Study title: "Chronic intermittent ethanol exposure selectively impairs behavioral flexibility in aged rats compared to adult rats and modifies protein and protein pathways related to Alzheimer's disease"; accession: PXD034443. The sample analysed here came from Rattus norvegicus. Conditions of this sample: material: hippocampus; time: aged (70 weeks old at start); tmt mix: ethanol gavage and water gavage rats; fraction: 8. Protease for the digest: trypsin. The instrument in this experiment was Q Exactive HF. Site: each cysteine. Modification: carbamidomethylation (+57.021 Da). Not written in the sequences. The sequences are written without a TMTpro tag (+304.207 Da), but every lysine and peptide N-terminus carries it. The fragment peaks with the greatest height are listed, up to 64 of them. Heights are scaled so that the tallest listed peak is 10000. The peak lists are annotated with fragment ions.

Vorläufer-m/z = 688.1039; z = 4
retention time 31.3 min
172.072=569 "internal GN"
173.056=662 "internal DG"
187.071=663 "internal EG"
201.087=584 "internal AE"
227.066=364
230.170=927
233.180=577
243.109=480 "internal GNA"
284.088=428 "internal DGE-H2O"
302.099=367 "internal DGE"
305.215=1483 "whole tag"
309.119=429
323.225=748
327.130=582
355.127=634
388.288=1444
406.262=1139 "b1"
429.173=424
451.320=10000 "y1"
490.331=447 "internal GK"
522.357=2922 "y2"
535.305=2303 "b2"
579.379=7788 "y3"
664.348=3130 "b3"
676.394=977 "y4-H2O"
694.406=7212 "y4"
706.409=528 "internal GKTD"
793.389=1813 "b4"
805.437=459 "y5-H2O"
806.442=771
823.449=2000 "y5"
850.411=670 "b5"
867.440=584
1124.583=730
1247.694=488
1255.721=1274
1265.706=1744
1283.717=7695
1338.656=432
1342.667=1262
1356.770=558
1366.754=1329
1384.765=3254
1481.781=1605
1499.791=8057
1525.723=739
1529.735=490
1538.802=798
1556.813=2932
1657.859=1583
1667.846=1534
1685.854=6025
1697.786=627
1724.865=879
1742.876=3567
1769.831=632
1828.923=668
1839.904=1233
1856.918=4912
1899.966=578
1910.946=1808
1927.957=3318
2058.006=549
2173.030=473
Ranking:
1. TEEEGKTDGEGNAEDGAK, near certain, 99%
Modifications: only the fixed ones; Calculated mass: 2748.3871 Da; Error: -0.2 ppm; Bond coverage: 10 of 17; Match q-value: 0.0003; Protein match: Sodium channel regulatory subunit beta-2 (Scn2b, P54900); Position in protein: 198-215